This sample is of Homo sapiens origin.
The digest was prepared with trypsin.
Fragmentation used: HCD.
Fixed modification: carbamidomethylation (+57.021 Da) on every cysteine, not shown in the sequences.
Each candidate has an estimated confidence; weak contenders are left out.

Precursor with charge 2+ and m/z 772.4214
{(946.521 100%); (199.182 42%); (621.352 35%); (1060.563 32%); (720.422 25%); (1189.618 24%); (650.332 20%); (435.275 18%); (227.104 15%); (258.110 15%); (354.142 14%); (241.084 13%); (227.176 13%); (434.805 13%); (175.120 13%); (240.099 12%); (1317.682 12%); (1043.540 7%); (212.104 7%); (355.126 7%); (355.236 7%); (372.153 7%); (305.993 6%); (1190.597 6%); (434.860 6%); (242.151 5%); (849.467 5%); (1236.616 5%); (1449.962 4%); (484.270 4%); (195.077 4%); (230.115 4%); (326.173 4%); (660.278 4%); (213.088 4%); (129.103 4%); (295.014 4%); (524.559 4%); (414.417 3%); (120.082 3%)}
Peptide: LIQENPEVWFIR
Reliability: 99%
Competing matches: none in contention
Mods: none
Elemental formula: C73H110N18O19
Calculated monoisotopic mass: 1542.8195 Da
Backbone bonds with an ion: 9 of 11
From protein: piRNA biogenesis protein EXD1 (EXD1, Q8NHP7)
Species: Homo sapiens
Peak assignments: 175.120 y1 | 435.275 y3 | 621.352 y4 | 720.422 y5 | 849.467 y6 | 946.521 y7 | 1060.563 y8 | 1189.618 y9 | 227.176 b2 | 355.236 b3 | 1043.540 y8-NH3 | 650.332 y10-H2O(2+) | 199.182 a2 | 212.104 NP internal | 227.104 PE internal | 230.115 QE-CO internal | 240.099 QE-H2O internal | 242.151 IQ internal | 258.110 QE internal | 326.173 PEV internal | 354.142 QEN-H2O internal | 372.153 QEN internal | 120.082 F immonium